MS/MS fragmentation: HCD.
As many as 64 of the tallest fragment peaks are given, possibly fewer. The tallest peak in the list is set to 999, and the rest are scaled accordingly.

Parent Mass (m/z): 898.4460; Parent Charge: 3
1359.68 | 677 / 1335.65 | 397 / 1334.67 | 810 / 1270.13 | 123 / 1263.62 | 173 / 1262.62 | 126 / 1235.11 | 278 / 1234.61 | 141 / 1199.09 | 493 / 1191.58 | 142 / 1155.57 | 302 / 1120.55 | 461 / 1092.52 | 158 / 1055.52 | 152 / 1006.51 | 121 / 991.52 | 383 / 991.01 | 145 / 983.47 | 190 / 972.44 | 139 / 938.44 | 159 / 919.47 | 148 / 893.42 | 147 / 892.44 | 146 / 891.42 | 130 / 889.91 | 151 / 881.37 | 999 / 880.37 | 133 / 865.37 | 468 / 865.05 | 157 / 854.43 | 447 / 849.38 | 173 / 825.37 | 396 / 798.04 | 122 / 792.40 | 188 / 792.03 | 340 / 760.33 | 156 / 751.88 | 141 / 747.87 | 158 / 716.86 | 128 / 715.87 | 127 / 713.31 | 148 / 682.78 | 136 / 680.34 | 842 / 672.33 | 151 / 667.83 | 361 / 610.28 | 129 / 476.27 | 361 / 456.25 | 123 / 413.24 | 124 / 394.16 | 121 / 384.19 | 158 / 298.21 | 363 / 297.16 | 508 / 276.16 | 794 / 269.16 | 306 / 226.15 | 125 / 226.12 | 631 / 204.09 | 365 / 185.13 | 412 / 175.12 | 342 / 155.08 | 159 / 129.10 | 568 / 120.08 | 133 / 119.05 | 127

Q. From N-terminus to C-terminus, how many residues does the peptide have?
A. 27 amino acid residues.

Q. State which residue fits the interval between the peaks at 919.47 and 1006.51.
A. Between the peaks lies a gap of 87.04, matching serine (S), for which the residue mass is 87.03.

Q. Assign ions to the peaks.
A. 680.34 = y13++, 1334.67 = b14, 276.16 = y2, 1359.68 = y13, 226.12 = b3, 297.16 = b4, 1199.09 = y23++, 1120.55 = y10, 667.83 = b14++, 476.27 = y4, 269.16 = a4, 1155.57 = y22++, 1235.11 = y24++ M+1, 1263.62 = b13, 155.08 = b2, 384.19 = b5, 713.31 = b8, 919.47 = y8, 892.44 = prec-H2O+++, 991.01 = y19++, 1191.58 = y11, 1234.61 = y24++, 751.88 = b16++, 715.87 = y14++, 1262.62 = y12, 226.15 = PK internal, 1270.13 = y25++, 1006.51 = y9

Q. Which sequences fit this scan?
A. GPAASAEEPKPVEAPAANSDQTVTVKE 99%

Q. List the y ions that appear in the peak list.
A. y2, y4, y8, y9, y10, y11, y12, y13, y14, y19, y22, y23, y24 and y25.

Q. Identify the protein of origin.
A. Brain acid soluble protein 1 (BASP1, P80723), residues 201 to 227.

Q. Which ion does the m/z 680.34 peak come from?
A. mz=680.34; ion=y13++; description=the last 13 residues (PAANSDQTVTVKE), charge 2+